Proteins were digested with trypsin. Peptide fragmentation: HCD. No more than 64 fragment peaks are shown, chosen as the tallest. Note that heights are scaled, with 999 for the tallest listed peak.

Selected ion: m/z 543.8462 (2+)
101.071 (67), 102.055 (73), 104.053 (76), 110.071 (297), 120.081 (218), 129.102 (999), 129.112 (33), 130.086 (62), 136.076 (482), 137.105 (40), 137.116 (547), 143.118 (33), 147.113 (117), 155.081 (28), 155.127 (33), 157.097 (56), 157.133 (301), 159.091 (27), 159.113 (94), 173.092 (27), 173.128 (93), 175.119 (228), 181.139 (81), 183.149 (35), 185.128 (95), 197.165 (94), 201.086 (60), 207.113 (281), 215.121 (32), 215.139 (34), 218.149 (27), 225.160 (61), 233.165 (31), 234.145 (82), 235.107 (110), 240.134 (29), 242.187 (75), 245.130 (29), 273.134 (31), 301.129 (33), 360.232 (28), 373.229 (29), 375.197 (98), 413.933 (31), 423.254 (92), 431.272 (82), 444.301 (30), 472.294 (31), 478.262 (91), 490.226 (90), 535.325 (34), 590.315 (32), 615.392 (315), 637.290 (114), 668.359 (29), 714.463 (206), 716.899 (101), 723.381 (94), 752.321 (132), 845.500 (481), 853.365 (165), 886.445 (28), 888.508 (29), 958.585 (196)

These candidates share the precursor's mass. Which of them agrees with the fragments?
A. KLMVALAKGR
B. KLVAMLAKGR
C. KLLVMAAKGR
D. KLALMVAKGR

Answer: A (KLMVALAKGR). Totals of matched b and y ions: 11 for A, 7 for B, 7 for C and 7 for D.

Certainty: 99%
Interpreted peaks:
845.50	y8
615.39	y6
175.12	y1
714.46	y7
958.59	y9
423.25	y8^2+
431.27	y4
104.05	imm M
242.19	b2
225.16	b2-17
535.33	precursor-17^2+
129.11	imm R
472.29	b4
444.30	a4
373.23	b3
360.23	y3